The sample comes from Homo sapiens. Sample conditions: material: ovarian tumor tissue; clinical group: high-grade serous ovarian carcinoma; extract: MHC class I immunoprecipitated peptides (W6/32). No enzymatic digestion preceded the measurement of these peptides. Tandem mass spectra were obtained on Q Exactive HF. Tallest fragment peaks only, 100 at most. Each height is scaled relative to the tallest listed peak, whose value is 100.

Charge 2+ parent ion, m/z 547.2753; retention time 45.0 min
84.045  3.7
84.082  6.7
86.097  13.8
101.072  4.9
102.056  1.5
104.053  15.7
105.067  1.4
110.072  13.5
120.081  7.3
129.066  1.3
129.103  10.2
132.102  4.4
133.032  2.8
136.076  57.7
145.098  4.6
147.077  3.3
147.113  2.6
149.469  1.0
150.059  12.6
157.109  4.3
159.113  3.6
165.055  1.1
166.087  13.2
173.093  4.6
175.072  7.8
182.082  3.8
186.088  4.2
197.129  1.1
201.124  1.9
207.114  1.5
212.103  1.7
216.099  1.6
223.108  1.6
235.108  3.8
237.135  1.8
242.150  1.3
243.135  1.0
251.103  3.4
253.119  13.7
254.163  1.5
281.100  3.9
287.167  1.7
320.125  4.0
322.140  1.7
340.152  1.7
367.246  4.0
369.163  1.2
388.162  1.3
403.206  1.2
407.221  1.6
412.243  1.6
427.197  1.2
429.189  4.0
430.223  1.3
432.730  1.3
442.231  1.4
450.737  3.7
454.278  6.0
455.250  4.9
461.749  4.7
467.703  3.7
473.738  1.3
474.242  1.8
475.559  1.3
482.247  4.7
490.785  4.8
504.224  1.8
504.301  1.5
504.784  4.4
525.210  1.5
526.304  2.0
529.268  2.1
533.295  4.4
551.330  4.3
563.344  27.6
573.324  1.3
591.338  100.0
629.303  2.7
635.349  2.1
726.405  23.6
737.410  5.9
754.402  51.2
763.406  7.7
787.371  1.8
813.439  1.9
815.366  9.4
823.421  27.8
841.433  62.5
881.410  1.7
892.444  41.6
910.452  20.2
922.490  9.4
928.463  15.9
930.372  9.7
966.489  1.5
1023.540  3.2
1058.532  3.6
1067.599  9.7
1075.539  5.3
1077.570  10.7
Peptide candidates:
#1 RPLSHYSSF, very high, 99%
Mods: none; Monoisotopic mass: 1092.5352 Da; Matched intensity: 62%; Backbone bonds with an ion: 7 of 8; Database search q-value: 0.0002; Source protein: CXXC-type zinc finger protein 5 (CXXC5, Q7LFL8); Organism: Homo sapiens; Measured neutral mass: 1092.536 Da; Residues whose order the peaks leave open: R1-P2
Identified fragments:
L/I immonium 86.097
H immonium 110.072
F immonium 120.081
Y immonium 136.076
int(SS-CO) 147.077
y1 166.087
int(SS) 175.072
int(LS) 201.124
int(YS-CO) 223.108
y2-H2O 235.108
b2-NH3 237.135
int(YS) 251.103
y2 253.119
b2 254.163
b5-H2O^2+ 287.167
y3-H2O 322.140
y3 340.152
b3 367.246
int(SHY) 388.162
b4 454.278
a5 563.344
b5-H2O 573.324
b5 591.338
a6 726.405
b6 754.402
a7 813.439
b7-H2O 823.421
b7 841.433
b8-H2O 910.452
b8 928.463